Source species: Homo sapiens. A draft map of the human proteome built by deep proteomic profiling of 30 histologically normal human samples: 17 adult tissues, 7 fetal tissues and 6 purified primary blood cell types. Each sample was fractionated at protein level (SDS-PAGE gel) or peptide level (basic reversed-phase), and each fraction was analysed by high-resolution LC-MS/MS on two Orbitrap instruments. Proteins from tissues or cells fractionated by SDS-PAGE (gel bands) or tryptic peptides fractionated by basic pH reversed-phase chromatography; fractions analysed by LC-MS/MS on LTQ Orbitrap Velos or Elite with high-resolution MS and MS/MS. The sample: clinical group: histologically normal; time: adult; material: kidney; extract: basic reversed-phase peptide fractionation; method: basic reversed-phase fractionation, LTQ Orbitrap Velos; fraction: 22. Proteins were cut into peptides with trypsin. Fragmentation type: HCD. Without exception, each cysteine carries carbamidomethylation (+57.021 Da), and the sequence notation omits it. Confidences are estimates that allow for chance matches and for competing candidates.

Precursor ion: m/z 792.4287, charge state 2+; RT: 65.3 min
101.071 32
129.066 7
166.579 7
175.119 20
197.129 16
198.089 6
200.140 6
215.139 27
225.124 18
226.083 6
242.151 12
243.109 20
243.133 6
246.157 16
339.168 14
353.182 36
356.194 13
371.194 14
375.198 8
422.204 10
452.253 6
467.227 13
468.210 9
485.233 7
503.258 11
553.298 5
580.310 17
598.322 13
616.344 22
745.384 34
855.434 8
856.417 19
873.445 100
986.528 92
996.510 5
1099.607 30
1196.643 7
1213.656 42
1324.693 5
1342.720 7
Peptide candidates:
1. ELQNLIQELQQ[+0.9840]AR: 95%
Mods: deamidation on Q11
Elemental formula: C67H114N20O24
Calculated monoisotopic mass: 1582.8315 Da
Precursor error: +7.2 ppm
Explained intensity: 86%
Protein's organism: Homo sapiens
Order taken from the database: E1-L2
Assigned peaks:
| m/z | ion |
|---|---|
| 175.119 | y1 |
| 246.157 | y2 |
| 375.198 | y3 |
| 503.258 | y4 |
| 616.344 | y5 |
| 745.384 | y6 |
| 873.445 | y7 |
| 986.528 | y8 |
| 1099.607 | y9 |
| 1213.656 | y10 |
| 243.133 | b2 |
| 371.194 | b3 |
| 485.233 | b4 |
| 598.322 | b5 |
| 855.434 | y7-H2O |
| 856.417 | y7-NH3 |
| 1324.693 | y11-NH3 |
| 225.124 | b2-H2O |
| 353.182 | b3-H2O |
| 467.227 | b4-H2O |
| 468.210 | b4-NH3 |
| 580.310 | b5-H2O |
| 215.139 | a2 |
| 242.151 | int. LQ |
| 243.109 | int. QN |
| 356.194 | int. LQN |
| 101.071 | Imm-Q |